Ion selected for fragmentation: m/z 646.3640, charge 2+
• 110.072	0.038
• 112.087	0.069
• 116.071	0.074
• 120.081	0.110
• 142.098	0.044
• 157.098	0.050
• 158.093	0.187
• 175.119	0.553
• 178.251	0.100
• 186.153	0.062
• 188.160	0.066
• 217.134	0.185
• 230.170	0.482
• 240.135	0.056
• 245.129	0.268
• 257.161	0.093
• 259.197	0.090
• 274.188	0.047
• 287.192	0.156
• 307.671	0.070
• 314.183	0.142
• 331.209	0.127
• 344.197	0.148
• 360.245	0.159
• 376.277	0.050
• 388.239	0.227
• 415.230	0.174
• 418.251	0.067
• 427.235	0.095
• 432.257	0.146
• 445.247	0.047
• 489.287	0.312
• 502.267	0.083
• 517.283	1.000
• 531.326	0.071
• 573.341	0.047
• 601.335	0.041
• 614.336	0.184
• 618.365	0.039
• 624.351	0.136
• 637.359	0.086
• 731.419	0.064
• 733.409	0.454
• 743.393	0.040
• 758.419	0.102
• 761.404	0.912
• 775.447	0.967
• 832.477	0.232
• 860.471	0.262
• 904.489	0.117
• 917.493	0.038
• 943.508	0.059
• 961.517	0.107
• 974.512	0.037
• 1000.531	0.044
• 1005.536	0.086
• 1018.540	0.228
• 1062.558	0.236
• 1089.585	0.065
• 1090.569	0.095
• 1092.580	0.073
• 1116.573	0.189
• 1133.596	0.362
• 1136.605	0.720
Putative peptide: [TMT6plex]-GTEPFVTGVR [confident, 99%]
Elemental formula: C55[13C]4H95N14[15N]O17; Calculated monoisotopic mass: 1290.7135 Da; Error: -0.0 ppm; Explained intensity: 76%; Bond coverage: 9 of 9; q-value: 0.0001; Protein match: Protein transport protein Sec24C (SEC24C, P53992); Position in protein: 341-350; Measured neutral mass: 1290.713 Da; Residues whose order the peaks leave open: none
Labelled peaks: 517.283 is b3, 775.447 is y7, 761.404 is b5, 175.119 is y1, 230.170 is whole tag, 733.409 is a5, 489.287 is a3, 245.129 is int(PF), 860.471 is b6, 832.477 is a6, 1018.540 is b8, 388.239 is b2, 158.093 is y1-NH3, 217.134 is int(PF-CO), 614.336 is b4, 415.230 is y4-NH3, 360.245 is a2, 287.192 is b1, 344.197 is int(PFV), 432.257 is y4, 314.183 is y3-NH3, 331.209 is y3, 904.489 is y8, 120.081 is imm. F, 961.517 is b7, 758.419 is y7-NH3, 257.161 is y2-NH3, 259.197 is a1, 1005.536 is y9, 637.359 is p-H2O++, 502.267 is int(PFVTG), 531.326 is y5, 112.087 is imm. R-NH3, 943.508 is b7-H2O, 157.098 is int(GV), 274.188 is y2, 445.247 is int(PFVT), 1000.531 is b8-H2O, 601.335 is int(PFVTGV), 743.393 is b5-H2O

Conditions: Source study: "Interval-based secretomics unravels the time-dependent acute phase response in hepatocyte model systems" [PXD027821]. In terms of species, the sample is from Homo sapiens. Sample details: material: secretome (cell culture supernatant). The protein sample was treated with trypsin for digestion. Spectra were acquired on Q Exactive.